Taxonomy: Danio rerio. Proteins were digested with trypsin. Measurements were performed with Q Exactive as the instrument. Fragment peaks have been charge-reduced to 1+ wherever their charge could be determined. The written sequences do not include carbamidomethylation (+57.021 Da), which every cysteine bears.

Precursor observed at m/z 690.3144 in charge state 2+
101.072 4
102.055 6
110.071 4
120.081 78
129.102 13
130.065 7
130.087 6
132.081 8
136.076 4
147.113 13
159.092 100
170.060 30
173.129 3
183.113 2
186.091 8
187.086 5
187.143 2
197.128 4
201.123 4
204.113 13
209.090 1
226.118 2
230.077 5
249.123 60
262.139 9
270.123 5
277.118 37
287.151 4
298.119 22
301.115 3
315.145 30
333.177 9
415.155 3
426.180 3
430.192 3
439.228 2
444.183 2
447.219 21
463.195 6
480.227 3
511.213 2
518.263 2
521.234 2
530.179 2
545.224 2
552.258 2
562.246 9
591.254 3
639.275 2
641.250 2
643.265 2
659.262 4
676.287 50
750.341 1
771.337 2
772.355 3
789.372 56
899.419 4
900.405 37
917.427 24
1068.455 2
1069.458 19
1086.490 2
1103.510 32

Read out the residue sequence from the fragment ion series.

A precursor at m/z 690.3144 with charge 2+ means a neutral mass of 1378.614 Da.

The y ions, taken from the C-terminus, build up from water plus a proton (19.018):
y1 147.113: +128.095 = K
y2 262.139: +115.026 = D
y3 333.177: +71.038 = A
y4 447.219: +114.042 = N
y5 562.246: +115.027 = D
y6 676.287: +114.041 = N
y7 789.372: +113.085 = L/I
y8 917.427: +128.055 = Q
y9 1103.510: +186.083 = W
From the last y ion to the whole peptide (MH+): 276.11 = perhaps E + F (order unknown)

b-ion ladder, read starting at the N-terminus, from a single proton (1.007):
b2 277.118: +276.111 = perhaps E + F (order unknown)
b3 463.195: +186.077 = W
b4 591.254: +128.059 = Q

Reading, N- to C-terminus: <gap 276.111>WQLNDNADK (unresolved stretches are given as masses). Mass does not tell L from I, so L stands for either.

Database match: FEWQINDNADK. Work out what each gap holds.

276.111 = FE (calculated 276.111)
The whole peptide comes to 1378.615 Da, against 1378.614 measured.

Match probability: 99%
Ion assignments:
mz,ion
147.113,y1
262.139,y2
333.177,y3
447.219,y4
562.246,y5
676.287,y6
789.372,y7
917.427,y8
1103.510,y9
552.258,y9²⁺
277.118,b2
463.195,b3
591.254,b4
129.102,y1-H2O
130.087,y1-NH3
430.192,y4-NH3
545.224,y5-NH3
659.262,y6-NH3
899.419,y8-H2O
900.405,y8-NH3
1086.490,y9-NH3
249.123,a2
230.077,int. ND
287.151,int. WQ-CO
301.115,int. DNA
315.145,int. WQ
415.155,int. NDNA
426.180,int. EWQ-H2O
444.183,int. EWQ
101.072,imm. Q
102.055,imm. E
120.081,imm. F
159.092,imm. W